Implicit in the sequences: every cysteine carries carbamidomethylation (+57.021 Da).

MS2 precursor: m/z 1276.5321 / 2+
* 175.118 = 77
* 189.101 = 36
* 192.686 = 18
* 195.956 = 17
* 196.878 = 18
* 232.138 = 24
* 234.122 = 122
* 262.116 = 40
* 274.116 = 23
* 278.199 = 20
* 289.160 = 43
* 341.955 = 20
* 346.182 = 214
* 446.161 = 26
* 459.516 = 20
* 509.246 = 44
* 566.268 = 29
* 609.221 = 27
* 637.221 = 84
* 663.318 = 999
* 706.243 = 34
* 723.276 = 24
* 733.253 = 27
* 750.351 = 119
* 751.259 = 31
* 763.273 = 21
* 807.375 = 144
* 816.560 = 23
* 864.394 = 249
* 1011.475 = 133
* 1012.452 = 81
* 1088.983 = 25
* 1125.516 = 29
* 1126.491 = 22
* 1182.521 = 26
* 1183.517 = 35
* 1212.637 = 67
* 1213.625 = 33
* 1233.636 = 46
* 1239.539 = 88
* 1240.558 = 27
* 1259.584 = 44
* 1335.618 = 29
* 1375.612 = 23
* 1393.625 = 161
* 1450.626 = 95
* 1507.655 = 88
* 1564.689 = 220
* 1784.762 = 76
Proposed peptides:
1. GFGDGYNGYGGGPGGGNFGGSPGYGGGRG, good, 90%
PTMs: none
Molecular formula: C110H146N34O38
Precursor error: -1.6 ppm
Protein match: Heterogeneous nuclear ribonucleoproteins A2/B1 (HNRNPA2B1, P22626)
Measured neutral mass: 2551.050 Da
Order not shown by the fragments: G1-G3, D4-G8, Y9-G10, P13-G15, N17-G19, S21-G23, Y24-G25, R28-G29
Peak assignments:
y2	232.138
a3	234.122
b3	262.116
y3	289.160
y4	346.182
y6	566.268
b8-NH3	751.259
y9	807.375
y10	864.394
y13	1182.521
y13 13C	1183.517
y14	1239.539
y17	1450.626
y18	1507.655
y19	1564.689
y21	1784.762

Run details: The biological material was derived from Homo sapiens. The peptide ions were fragmented by HCD.